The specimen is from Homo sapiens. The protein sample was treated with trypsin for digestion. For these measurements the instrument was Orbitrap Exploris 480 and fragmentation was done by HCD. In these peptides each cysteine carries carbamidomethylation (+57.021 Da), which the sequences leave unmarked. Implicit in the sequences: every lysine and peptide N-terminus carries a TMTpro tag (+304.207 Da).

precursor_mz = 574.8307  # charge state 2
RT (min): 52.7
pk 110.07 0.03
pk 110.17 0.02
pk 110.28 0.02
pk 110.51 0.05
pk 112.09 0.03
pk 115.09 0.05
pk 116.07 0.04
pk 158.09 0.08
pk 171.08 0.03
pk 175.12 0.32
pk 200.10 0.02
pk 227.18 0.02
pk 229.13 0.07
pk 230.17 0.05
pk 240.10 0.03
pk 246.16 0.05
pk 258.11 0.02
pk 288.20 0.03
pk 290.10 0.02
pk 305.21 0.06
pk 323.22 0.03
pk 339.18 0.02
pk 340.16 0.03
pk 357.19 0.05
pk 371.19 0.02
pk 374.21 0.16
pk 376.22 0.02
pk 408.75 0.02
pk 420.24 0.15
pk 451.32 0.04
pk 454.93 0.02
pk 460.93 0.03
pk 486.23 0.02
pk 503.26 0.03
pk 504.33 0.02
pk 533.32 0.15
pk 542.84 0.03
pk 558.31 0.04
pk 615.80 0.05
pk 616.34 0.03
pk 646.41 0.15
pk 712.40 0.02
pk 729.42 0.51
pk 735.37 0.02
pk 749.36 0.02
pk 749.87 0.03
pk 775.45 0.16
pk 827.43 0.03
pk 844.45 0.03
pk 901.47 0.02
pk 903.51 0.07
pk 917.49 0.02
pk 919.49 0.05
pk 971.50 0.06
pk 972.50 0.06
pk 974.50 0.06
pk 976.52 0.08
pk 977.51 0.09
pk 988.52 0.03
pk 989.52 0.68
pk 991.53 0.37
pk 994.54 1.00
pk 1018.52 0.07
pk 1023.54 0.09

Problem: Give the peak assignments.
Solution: [(175.12, "y1+ +R"), (246.16, "y2+ +A"), (374.21, "y3+ +Q"), (503.26, "y4+ +E"), (616.34, "y5+ +L"), (729.42, "y6+ +I"), (420.24, "b1+ +D"), (533.32, "b2+ +I"), (646.41, "b3+ +L"), (775.45, "b4+ +E"), (903.51, "b5+ +Q"), (158.09, "y1-NH3+"), (229.13, "y2-NH3+"), (357.19, "y3-NH3+"), (486.23, "y4-NH3+"), (712.40, "y6-NH3+"), (371.19, "int LEQ"), (112.09, "R-NH3 immonium"), (305.21, "whole tag")]

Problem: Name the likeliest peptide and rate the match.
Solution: DILEQAR (confident, 99%)